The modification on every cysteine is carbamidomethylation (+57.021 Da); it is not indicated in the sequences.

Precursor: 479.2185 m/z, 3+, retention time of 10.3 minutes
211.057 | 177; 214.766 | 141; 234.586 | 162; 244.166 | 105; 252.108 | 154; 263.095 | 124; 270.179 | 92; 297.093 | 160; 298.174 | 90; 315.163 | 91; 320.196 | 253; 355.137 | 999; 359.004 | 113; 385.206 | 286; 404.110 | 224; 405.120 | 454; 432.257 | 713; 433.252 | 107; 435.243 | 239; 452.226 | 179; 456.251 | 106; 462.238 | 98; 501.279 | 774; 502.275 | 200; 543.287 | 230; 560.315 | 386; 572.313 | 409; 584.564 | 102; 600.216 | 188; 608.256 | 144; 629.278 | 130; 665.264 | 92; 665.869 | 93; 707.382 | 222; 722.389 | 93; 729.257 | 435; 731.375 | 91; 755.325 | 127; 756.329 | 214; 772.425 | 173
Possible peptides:
  HNM(ox)SGGEFQGK(lac)R (about even, 40%)
Precursor neutral mass: 1434.634 Da
Annotated peaks: y3 432.26; y4 560.32; y5 707.38; b2 252.11; b6 600.22; b7 729.26; y4-NH3 543.29; b4-H2O²⁺ 234.59; b5-H2O²⁺ 263.10; b7-CH4SO 665.26

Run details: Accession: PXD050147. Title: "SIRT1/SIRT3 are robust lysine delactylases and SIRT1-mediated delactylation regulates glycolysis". This sample is of Homo sapiens origin. Experimental condition: strain: HepG2; material: cells; health: hepatoblastoma; genotype: SIRT1 knockout; extract: lysine lactylation peptide enrichment (pan anti-Kla). The peptides result from digestion with trypsin. Mass spectrometer: Q Exactive HF. Fragmentation method: HCD.